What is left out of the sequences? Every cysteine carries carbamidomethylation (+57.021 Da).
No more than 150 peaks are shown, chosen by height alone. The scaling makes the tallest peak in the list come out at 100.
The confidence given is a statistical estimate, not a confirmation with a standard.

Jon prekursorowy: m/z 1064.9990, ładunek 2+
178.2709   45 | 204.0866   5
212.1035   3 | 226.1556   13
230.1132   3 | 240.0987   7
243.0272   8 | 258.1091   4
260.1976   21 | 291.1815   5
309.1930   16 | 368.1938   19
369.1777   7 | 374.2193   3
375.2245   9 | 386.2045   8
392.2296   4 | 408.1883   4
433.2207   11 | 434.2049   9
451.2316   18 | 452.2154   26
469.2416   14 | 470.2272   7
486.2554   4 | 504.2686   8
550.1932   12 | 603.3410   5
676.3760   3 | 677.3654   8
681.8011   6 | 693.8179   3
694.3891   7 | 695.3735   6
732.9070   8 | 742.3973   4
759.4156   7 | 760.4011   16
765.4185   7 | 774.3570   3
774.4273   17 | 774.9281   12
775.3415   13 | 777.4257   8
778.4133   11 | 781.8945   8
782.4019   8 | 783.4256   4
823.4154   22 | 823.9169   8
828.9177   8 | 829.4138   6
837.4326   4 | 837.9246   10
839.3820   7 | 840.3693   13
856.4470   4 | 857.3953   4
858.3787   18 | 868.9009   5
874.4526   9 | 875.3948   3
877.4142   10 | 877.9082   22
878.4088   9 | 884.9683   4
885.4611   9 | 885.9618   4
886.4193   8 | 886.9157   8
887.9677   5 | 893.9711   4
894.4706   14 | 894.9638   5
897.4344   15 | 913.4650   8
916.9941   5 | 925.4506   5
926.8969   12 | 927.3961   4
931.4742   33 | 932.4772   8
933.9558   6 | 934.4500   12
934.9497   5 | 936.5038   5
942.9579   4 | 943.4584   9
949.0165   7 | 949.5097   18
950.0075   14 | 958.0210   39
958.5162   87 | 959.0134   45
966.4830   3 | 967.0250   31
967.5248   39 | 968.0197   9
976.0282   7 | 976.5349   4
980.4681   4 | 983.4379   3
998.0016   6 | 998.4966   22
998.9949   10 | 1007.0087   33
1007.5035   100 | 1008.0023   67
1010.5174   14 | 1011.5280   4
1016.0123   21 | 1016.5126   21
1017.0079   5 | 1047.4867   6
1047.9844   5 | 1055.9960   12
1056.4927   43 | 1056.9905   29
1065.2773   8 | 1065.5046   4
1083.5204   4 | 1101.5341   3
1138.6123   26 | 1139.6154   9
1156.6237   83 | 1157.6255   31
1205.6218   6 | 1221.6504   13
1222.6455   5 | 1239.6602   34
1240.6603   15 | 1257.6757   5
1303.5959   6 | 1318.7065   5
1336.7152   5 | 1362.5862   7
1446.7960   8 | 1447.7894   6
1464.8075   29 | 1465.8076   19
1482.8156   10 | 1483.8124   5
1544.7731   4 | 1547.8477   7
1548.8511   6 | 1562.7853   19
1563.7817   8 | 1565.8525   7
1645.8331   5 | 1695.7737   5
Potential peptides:
1. QEKT(+79.97)PKT(+79.97)PKGPSSVEDIK: near certain, 99%
PTMs: phosphorylation on T4 and phosphorylation on T7
Chemical formula: C85H147N23O36P2
Calculated monoisotopic mass: 2127.9854 Da
Precursor error: -0.9 ppm
Matched intensity: 38%
Observed mass: 2127.983 Da
Order taken from the database: Q1-E2, P5-T7, P8-K9, P11-S13, I17-K18
Peak identities: 226.1556 -> PK internal, 230.1132 -> a2+, 240.0987 -> b2-H2O+, 258.1091 -> b2+, 260.1976 -> y2+, 368.1938 -> b3-H2O+, 369.1777 -> b3-NH3+, 375.2245 -> y3+, 386.2045 -> b3+, 469.2416 -> b4-H3PO4+, 486.2554 -> y4-H2O+, 504.2686 -> y4+, 550.1932 -> b4-NH3+, 603.3410 -> y5+, 694.3891 -> b6-H3PO4+, 732.9070 -> y14-H3PO4++, 774.3570 -> b6-H2O+, 775.3415 -> b6-NH3+, 781.8945 -> y14++, 782.4019 -> y14++ iso1, 823.4154 -> y15-H3PO4++, 823.9169 -> y15-H3PO4++ iso1, 856.4470 -> y8-H2O+, 874.4526 -> y8+, 886.4193 -> b16-H3PO4++, 886.9157 -> b16-H3PO4++ iso1, 913.4650 -> y9-H2O+, 926.8969 -> b16-NH3++, 927.3961 -> b16-NH3++ iso1, 931.4742 -> y9+, 932.4772 -> y9+ iso1, 942.9579 -> b17-H3PO4++, 983.4379 -> b17-NH3++, 1016.0123 -> parent-H3PO4++, 1016.5126 -> parent-H3PO4++ iso1, 1017.0079 -> parent-H3PO4++ iso2, 1055.9960 -> parent-H2O++, 1056.4927 -> parent-NH3++, 1056.9905 -> parent-NH3++ iso1, 1138.6123 -> y11-H2O+, 1139.6154 -> y11-H2O+ iso1, 1156.6237 -> y11+, 1157.6255 -> y11+ iso1, 1239.6602 -> y12-H3PO4+, 1240.6603 -> y12-H3PO4+ iso1, 1464.8075 -> y14-H3PO4+, 1465.8076 -> y14-H3PO4+ iso1, 1544.7731 -> y14-H2O+, 1562.7853 -> y14+, 1563.7817 -> y14+ iso1, 1645.8331 -> y15-H3PO4+

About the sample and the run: Organisms in this study: Saccharomyces cerevisiae and Homo sapiens. Recorded for this sample: extract: phosphopeptides (Fe(III)-IMAC enrichment). Recorded on Orbitrap Fusion Lumos.